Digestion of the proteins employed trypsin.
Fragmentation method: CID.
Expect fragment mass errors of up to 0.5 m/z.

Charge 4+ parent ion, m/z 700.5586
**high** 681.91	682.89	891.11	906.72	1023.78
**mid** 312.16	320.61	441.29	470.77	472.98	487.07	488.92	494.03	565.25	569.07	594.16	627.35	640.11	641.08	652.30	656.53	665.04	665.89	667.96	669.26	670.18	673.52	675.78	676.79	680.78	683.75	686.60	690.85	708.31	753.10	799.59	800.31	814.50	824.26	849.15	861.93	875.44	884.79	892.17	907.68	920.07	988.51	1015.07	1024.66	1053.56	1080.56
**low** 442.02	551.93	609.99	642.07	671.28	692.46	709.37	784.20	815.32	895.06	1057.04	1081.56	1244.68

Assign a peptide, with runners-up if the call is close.
KSGEYEPEDHPDPDTDYALAQEHR
Match confidence: 99%

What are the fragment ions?
891.11: y_23+++, 682.89: b_18+++, 1023.78: b_18++, 906.72: b_16++, 640.11: y_5, 988.51: b_17++, 814.50: y_14++, 569.07: y_4, 861.93: y_22+++, 753.10: y_6, 312.16: y_2, 627.35: y_16+++, 708.31: y_12++, 441.29: y_3, 824.26: y_7, 1053.56: y_18++, 849.15: b_15++, 920.07: b_8, 320.61: y_5++, 565.25: b_5, 1080.56: b_19++, 1244.68: b_22++

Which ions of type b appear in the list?
b5, b8, b15, b16, b17, b18, b19 and b22.

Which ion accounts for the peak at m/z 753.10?
The signal at m/z 753.10 is annotated y_6: the last 6 residues (LAQEHR), charge 1+.

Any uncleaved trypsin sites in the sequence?
After K1; 1 in total.